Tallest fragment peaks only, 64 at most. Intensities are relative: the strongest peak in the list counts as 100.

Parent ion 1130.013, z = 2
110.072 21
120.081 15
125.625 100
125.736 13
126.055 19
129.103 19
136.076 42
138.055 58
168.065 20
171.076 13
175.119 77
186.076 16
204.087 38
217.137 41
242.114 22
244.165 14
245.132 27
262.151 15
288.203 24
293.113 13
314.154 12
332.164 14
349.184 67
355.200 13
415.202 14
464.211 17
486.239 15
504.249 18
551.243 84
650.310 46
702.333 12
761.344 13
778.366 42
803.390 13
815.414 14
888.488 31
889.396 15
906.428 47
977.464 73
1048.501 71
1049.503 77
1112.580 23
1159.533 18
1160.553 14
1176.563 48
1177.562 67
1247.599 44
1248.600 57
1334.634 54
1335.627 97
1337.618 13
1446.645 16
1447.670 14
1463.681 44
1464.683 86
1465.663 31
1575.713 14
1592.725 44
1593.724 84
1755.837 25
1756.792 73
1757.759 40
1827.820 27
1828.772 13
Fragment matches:
mz,ion
1593.724,y15+ isotope
551.243,y5+
1049.503,y10+ isotope
175.119,y1+
977.464,y9+
1048.501,y10+
1177.562,y11+ isotope
349.184,y3+
1248.600,y12+ isotope
1334.634,y13+
1176.563,y11+
906.428,y8+
650.310,y6+
1592.725,y15+
1463.681,y14+
1247.599,y12+
778.366,y7+
136.076,imm(Y)
217.137,a2+
245.132,b2+
1159.533,y11-NH3+
504.249,b5+
464.211,y4+
1446.645,y14-NH3+
262.151,y2+
889.396,y8-NH3+
486.239,b5-H2O+
332.164,b3+
415.202,b4-H2O+
293.113,int. YE
761.344,y7-NH3+
314.154,b3-H2O+
What it could be:
* MLSTAYEQ(deam)SAQAAQQVSDSSR	probable, 90%
Mods: deamidation on Q8 | Intensity explained: 58% | Bonds covered: 18 of 20 | From protein: Laminin subunit beta-3 (LAMB3, Q13751) | Organism: Homo sapiens

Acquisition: The sample under study is from Homo sapiens. Experimental condition: material: integrin adhesion complexes from keratinocytes; time: 72 h culture; extract: DTBP-crosslinked integrin adhesion complex isolation, in-gel trypsin digestion. Proteolysis was carried out with trypsin. Instrument used: Q Exactive HF.